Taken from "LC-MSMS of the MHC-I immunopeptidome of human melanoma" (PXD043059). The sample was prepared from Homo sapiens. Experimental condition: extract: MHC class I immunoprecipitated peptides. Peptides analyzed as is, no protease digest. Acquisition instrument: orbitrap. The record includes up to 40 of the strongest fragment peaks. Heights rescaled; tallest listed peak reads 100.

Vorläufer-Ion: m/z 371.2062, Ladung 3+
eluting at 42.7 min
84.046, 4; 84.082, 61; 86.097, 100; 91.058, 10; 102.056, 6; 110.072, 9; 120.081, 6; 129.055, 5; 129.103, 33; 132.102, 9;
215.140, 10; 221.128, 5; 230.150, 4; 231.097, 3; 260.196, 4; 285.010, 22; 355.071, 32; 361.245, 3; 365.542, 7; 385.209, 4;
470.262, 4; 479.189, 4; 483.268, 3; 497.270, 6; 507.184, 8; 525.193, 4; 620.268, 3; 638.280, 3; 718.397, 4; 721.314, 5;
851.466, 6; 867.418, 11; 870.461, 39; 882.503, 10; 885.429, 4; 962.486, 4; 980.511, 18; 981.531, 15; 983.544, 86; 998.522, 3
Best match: LEEEHITKI
Certainty: 99%
Alternative assignments: none
Chemical formula: C49H82N12O17 | Calculated mass: 1110.5921 Da | Error: +4.2 ppm | Matched intensity: 43% | Backbone bonds with an ion: 5 of 8 | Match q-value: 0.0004 | Neutral mass: 1110.597 Da | Order taken from the database: E2-H5
Fragment matches:
mz,ion
84.046,Imm-E-H2O
84.082,Imm-K-NH3
86.097,Imm-L/I
102.056,Imm-E
110.072,Imm-H
132.102,y1
215.140,a2
260.196,y2
361.245,y3
525.193,internal EEEH
620.268,b5-H2O
638.280,b5
851.466,y7-H2O
962.486,b8-H2O
980.511,b8
998.522,y8